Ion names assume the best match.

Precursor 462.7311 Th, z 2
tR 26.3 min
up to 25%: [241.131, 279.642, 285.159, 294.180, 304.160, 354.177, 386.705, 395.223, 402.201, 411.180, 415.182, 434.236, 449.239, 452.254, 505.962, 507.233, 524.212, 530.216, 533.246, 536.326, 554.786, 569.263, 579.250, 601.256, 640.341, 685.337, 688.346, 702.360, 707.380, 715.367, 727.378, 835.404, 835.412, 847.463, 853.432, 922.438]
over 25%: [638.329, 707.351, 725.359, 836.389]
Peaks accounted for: y2 +FK 294.18 | y3 +T 395.22 | y4 +G 452.25 | y5 +W 638.33 | y6 +S 725.36 | y7 +Q 853.43 | y4-H2O 434.24 | y6-H2O 707.35 | y6-H2O++ 354.18 | y7-H2O 835.41 | y7-NH3 836.39
Rank 1: AQSWGTFK, 0.99
Elemental formula: C43H61N11O12; Backbone bonds with an ion: 6 of 7; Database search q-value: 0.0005; From protein: M14 peptidase-family protein (CCNA_01036, A0A0H3C6B8); Measured neutral mass: 923.448 Da; Stretches of unproven order: F7-K8

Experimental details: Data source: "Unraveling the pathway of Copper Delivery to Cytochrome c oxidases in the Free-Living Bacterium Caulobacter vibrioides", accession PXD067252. Sample source (organism): Caulobacter vibrioides NA1000. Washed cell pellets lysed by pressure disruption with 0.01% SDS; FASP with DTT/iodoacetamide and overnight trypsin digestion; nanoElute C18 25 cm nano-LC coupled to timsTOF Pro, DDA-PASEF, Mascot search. The sample: strain: NA1000; material: whole cells. The proteins underwent trypsin digestion. Mass spectrometer used: timsTOF Pro.